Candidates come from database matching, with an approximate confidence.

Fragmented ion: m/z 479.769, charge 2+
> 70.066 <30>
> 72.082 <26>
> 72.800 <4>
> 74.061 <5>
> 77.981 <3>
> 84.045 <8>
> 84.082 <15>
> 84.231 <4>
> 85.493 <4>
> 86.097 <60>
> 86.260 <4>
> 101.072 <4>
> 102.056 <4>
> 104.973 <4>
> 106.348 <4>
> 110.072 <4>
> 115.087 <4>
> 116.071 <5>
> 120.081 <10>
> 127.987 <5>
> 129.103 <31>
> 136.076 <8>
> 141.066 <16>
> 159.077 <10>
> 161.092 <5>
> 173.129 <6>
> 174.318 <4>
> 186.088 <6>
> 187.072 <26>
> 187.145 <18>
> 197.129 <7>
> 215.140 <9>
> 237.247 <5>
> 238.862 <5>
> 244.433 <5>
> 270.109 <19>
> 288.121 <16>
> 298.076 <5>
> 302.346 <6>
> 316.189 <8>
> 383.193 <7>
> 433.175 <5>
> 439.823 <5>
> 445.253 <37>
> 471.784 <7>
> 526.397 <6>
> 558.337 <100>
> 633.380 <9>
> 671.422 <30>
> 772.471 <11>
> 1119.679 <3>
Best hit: GETLLQRAA 0.99
Modified residues: none | Chemical formula: C40H71N13O14 | Explained intensity: 58% | Cleavages seen: 5 of 8 | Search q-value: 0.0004 | Observed mass: 957.523 Da
Labelled peaks: imm T 74.061; imm E-H2O 84.045; imm L/I 86.097; imm Q 101.072; imm E 102.056; a2 159.077; y2 161.092; b2 187.072; internal-TL-CO 187.145; internal-TL-H2O 197.129; internal-TL 215.140; b3-H2O 270.109; b3 288.121; b4-H2O 383.193; y4 445.253; y5 558.337; y6 671.422; y7 772.471

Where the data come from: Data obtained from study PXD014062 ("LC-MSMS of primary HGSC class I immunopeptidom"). The material is from Homo sapiens. Sample conditions: material: ovarian tumor tissue; clinical group: high-grade serous ovarian carcinoma; extract: MHC class I immunoprecipitated peptides (W6/32). Prep note: protease digestion skipped. What were the spectra measured on? Q Exactive HF.